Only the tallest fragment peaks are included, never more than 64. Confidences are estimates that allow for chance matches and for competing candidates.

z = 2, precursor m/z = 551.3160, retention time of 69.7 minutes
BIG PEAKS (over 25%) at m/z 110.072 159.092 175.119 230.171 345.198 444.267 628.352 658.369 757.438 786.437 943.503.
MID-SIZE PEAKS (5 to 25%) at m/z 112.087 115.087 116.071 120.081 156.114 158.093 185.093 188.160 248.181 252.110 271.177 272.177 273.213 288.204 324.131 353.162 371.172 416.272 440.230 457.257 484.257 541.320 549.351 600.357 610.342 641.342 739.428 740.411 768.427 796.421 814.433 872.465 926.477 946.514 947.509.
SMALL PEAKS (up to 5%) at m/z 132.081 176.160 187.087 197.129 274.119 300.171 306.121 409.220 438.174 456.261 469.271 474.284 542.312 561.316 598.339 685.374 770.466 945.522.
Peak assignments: 175.119 = y1 +R; 288.204 = y2 +L; 474.284 = y3 +W; 561.316 = y4 +S; 658.369 = y5 +P; 757.438 = y6 +V; 345.198 = b1 +[TMT6plex]-D; 444.267 = b2 +V; 541.320 = b3 +P; 628.352 = b4 +S; 814.433 = b5 +W; 158.093 = y1-NH3; 271.177 = y2-NH3; 457.257 = y3-NH3; 641.342 = y5-NH3; 739.428 = y6-H2O; 740.411 = y6-NH3; 610.342 = b4-H2O; 796.421 = b5-H2O; 416.272 = a2; 600.357 = a4; 786.437 = a5; 542.312 = parent-H2O 2+; 185.093 = internal PS; 197.129 = internal VP; 272.177 = internal WL-CO; 274.119 = internal SW; 300.171 = internal WL; 353.162 = internal PSW-H2O; 371.172 = internal PSW; 484.257 = internal PSWL; 112.087 = imm R-NH3; 159.092 = imm W; 230.171 = cleaved tag
First choice: [TMT6plex]-DVPSWLR
Estimated confidence: 99%
Mods: a TMT 6/10/11-plex tag on the N-terminus | Intensity explained: 76% | Cleavages seen: 6 of 6 | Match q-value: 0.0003 | Protein match: Large ribosomal subunit protein mL38 (mRpL38, Q9VY48) | Taxon: Drosophila melanogaster | Residues whose order the peaks leave open: none

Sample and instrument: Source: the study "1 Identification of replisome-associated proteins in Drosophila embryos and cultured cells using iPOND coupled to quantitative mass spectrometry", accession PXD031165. Sampled organism(s): Drosophila melanogaster. Cleaved with trypsin. Spectra were acquired by HCD fragmentation.